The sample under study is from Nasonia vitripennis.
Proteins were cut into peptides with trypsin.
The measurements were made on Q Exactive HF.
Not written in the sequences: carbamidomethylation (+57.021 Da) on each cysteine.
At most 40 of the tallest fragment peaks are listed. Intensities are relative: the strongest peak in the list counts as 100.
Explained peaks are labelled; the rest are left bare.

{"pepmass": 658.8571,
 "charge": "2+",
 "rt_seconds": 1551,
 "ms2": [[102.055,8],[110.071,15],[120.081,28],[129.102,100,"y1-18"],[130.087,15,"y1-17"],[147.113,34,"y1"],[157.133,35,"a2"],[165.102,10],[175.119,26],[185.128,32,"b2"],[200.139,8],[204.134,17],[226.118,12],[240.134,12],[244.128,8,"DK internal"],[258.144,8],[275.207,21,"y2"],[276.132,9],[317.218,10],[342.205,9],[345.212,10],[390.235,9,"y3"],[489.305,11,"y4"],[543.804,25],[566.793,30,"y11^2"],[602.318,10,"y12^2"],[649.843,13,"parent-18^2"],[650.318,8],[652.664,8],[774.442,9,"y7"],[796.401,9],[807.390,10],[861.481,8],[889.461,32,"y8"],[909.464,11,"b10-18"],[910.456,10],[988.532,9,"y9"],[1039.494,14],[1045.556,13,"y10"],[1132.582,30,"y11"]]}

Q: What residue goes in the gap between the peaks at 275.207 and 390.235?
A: Here the gap is 115.028, a match for aspartate (D) with its residue mass of 115.027.

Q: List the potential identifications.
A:
* LASGVDDAVVDKK - 0.99

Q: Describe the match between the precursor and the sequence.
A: Theoretical m/z 658.8564; mass error +1.0 ppm.

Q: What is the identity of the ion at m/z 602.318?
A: m/z 602.318 is labelled y12^2, which refers to the last 12 residues (ASGVDDAVVDKK), charge 2+.